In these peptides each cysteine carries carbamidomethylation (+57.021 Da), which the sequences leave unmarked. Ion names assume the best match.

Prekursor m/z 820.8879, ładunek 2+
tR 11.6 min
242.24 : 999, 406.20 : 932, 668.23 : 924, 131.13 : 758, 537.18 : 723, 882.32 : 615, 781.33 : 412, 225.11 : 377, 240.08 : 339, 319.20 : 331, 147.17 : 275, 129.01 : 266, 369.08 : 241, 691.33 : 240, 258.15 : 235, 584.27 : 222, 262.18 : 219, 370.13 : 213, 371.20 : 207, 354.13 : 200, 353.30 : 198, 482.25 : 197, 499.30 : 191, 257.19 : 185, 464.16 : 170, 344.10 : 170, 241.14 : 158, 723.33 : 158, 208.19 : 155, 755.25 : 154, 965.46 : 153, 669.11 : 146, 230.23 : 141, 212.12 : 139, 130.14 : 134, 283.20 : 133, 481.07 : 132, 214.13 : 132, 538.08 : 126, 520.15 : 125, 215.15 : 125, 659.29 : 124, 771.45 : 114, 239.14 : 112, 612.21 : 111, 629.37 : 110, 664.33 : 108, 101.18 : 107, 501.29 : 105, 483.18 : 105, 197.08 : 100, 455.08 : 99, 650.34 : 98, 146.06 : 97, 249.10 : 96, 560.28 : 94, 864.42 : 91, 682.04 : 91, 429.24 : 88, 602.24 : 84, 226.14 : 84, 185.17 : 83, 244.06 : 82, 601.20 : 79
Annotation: y1 = 147.17 | y2 = 262.18 | y3 = 319.20 | y4 = 406.20 | y5 = 537.18 | y6 = 668.23 | y7 = 781.33 | y8 = 882.32 | b2 = 242.24 | b4 = 499.30 | b5 = 612.21 | y8-H2O = 864.42 | b2-NH3 = 225.11 | b4-NH3 = 482.25 | a2 = 214.13 | a5 = 584.27 | y5 iso1 = 538.08 | y6 iso1 = 669.11
Top hit: LQQELM(ox)TLMMSGDK (99%)
PTMs: oxidation on M6
Elemental formula: C67H117N17O24S3
Calculated mass: 1639.7620 Da
Error: -0.4 ppm
Matched intensity: 49%
Observed mass: 1639.761 Da
Residues the ladder does not order: L1-Q2, Q3-E4

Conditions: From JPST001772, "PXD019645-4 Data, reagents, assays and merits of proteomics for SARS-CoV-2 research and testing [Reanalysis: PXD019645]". Cleaved with trypsin. Acquisition was done on Orbitrap Fusion Lumos. Expect fragment mass errors of up to 0.5 m/z.